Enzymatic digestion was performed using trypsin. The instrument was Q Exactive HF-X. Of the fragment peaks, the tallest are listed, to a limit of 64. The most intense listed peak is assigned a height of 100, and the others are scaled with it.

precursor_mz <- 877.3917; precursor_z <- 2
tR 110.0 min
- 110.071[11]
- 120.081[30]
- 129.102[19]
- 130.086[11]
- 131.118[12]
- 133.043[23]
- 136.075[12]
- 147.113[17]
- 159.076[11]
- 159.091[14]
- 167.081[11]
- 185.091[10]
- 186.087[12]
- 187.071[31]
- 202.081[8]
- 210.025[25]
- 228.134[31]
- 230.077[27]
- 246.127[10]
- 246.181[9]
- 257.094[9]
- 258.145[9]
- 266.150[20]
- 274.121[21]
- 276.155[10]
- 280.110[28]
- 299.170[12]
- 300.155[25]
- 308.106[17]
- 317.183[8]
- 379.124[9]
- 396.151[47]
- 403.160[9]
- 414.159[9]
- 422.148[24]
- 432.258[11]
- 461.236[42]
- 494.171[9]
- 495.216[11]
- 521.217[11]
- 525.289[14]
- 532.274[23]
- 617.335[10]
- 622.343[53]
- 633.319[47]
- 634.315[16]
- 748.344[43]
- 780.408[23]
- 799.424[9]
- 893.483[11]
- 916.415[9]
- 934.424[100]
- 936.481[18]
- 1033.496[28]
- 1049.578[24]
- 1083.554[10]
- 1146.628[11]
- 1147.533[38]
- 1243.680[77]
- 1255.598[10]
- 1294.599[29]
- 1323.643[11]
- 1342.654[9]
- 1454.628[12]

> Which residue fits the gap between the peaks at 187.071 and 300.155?
Observed 113.084, residue mass 113.084, matched to leucine or isoleucine (L/I).

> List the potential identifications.
GEIC(+57.02)FNVWDTAGQEK
Estimated probability: 99%
Competing matches: none close

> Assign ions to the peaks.
y1 147.11; y2 276.16; y4 461.24; y5 532.27; y6 633.32; y7 748.34; y8 934.42; y9 1033.50; y10 1147.53; y11 1294.60; y12 1454.63; b2 187.07; b3 300.16; y1-H2O 129.10; y1-NH3 130.09; y2-H2O 258.15; y8-H2O 916.42; a2 159.08; int(GQ) 186.09; int(IC(+57.02)-CO) 246.13; int(IC(+57.02)) 274.12; int(C(+57.02)F-CO) 280.11; int(C(+57.02)F) 308.11; int(WDT) 403.16; int(C(+57.02)FN) 422.15; int(C(+57.02)FNV) 521.22; imm F 120.08; imm C(cam) 133.04; imm W 159.09

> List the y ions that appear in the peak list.
y1, y2, y4, y5, y6, y7, y8, y9, y10, y11 and y12.